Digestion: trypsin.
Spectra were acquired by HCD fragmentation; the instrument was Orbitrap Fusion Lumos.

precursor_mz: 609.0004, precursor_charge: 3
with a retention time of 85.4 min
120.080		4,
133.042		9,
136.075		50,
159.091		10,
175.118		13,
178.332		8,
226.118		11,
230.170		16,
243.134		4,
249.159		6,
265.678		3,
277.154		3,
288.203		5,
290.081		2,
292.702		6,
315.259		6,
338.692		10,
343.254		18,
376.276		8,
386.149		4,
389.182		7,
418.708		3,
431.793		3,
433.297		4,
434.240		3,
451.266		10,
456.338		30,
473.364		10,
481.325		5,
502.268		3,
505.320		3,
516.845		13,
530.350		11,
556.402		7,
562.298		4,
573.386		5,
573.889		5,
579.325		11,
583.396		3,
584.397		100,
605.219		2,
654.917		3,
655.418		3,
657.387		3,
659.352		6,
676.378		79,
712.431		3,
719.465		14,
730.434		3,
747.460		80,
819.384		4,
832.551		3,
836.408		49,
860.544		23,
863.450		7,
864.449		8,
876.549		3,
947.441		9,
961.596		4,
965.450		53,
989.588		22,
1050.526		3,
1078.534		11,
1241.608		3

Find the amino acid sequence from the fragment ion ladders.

Precursor m/z = 609.0004, charge = 3+, neutral mass = 1823.979 Da.

y-ion ladder, read starting at the C-terminus, from H2O plus a proton (19.018):
y1 175.118: +156.100 = R
y2 288.203: +113.085 = L/I
y3 451.266: +163.063 = Y
y4 579.325: +128.059 = Q
y5 676.378: +97.053 = P
y6 836.408: +160.030 = C(+57.02)
y7 965.450: +129.042 = E
y8 1078.534: +113.084 = L/I
y9 1241.608: +163.074 = Y
Last y -> MH+ (whole peptide): 583.38 = a gap, left open

b series (read from the N-terminus; start 1.007, a proton):
b1 343.254: +342.247 = L/I with the terminal +229.16
b2 456.338: +113.084 = L/I
b3 584.397: +128.059 = Q
b4 747.460: +163.063 = Y
b5 860.544: +113.084 = L/I
b6 989.588: +129.044 = E

The matched peptide is (tmt)-ILQYLEC(cam)PQYLR, calculated mass 1823.981 Da. The steps do not tell L from I, so the letters chosen there are not shown by the ladders.

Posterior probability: 0.99
Peak assignments:
immonium C(cam)	133.042
immonium Y	136.075
y(1)	175.118
internal PQ	226.118
intact tag	230.170
internal LE	243.134
internal YL-CO	249.159
internal YL	277.154
y(2)	288.203
internal EC(cam)	290.081
a(1)	315.259
y(5)++	338.692
b(1)	343.254
internal C(cam)PQ	386.149
internal PQY	389.182
y(6)++	418.708
y(3)-NH3	434.240
y(3)	451.266
b(2)	456.338
internal PQYL	502.268
a(3)	556.402
y(4)-NH3	562.298
y(4)	579.325
b(3)	584.397
y(5)-NH3	659.352
y(5)	676.378
a(4)	719.465
b(4)-NH3	730.434
b(4)	747.460
y(6)-NH3	819.384
a(5)	832.551
y(6)	836.408
b(5)	860.544
y(7)-H2O	947.441
a(6)	961.596
y(7)	965.450
b(6)	989.588
y(8)	1078.534
y(9)	1241.608